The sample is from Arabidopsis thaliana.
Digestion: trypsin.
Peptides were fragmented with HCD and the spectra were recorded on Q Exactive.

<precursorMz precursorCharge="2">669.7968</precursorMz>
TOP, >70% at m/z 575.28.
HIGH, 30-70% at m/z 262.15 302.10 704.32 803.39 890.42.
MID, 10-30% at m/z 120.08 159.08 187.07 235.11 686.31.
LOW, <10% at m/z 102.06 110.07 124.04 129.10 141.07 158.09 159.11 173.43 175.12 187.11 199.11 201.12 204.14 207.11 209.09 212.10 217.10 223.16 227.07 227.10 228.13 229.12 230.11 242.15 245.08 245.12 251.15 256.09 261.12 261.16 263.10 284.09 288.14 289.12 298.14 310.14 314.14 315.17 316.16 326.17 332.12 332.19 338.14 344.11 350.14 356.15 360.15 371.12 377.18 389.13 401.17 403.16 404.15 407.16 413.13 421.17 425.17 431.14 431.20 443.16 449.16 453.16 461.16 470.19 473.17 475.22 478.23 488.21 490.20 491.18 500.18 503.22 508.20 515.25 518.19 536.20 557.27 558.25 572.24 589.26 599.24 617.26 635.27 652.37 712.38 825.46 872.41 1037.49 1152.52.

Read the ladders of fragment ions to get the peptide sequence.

The precursor has m/z 669.7968 and charge 2+, which gives a neutral mass of 1337.579 Da.

Take water plus a proton (19.018) as the start and read the y series from the C-terminus:
y1 175.12: +156.10 = R
y2 262.15: +87.03 = S
y3 377.18: +115.03 = D
y4 478.23: +101.05 = T
y5 575.28: +97.05 = P
y6 704.32: +129.04 = E
y7 803.39: +99.07 = V
y8 890.42: +87.03 = S
y9 1037.49: +147.07 = F
y10 1152.52: +115.03 = D
Interval from the last y ion to the full peptide (MH+): 186.07 = tentatively W, or A + D, or E + G, order unknown

b-ion series, N-terminus onward, starting at 1.007 (a proton):
b? 187.07: +186.06 = tentatively W, or A + D, or E + G, order unknown
b? 302.10: +115.03 = D
b? 449.16: +147.06 = F
b? 536.20: +87.04 = S
b? 635.27: +99.07 = V

Reading, N- to C-terminus: <gap 186.06>DFSVEPTDSR (unresolved stretches are given as masses).

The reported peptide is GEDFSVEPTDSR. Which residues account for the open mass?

186.06 Da is GE, whose residues add up to 186.064.
The peptide's calculated mass is 1337.574 Da.

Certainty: almost certain, 99%
Peak identities:
imm E: 102.06
imm F: 120.08
y1-17: 158.09
a2: 159.08
SV-28 internal: 159.11
y1: 175.12
b2: 187.07
SV internal: 187.11
PT internal: 199.11
VE-28 internal: 201.12
FS-28 internal: 207.11
EP-18 internal: 209.09
ED-18 internal: 227.07
EP internal: 227.10
VE internal: 229.12
FS internal: 235.11
ED internal: 245.08
y2-17: 245.12
y2: 262.15
DF internal: 263.10
b3-18: 284.09
b3: 302.10
PTD internal: 314.14
VEP internal: 326.17
DFS-18 internal: 332.12
DFS internal: 350.14
y3-17: 360.15
y3: 377.18
PTDS internal: 401.17
a4: 421.17
b4: 449.16
y4: 478.23
a5: 508.20
b5-18: 518.19
b5: 536.20
y5-18: 557.27
y5-17: 558.25
y5: 575.28
b6-18: 617.26
b6: 635.27
y6-18: 686.31
y6: 704.32
y7: 803.39
y8-18: 872.41
y8: 890.42
y9: 1037.49
y10: 1152.52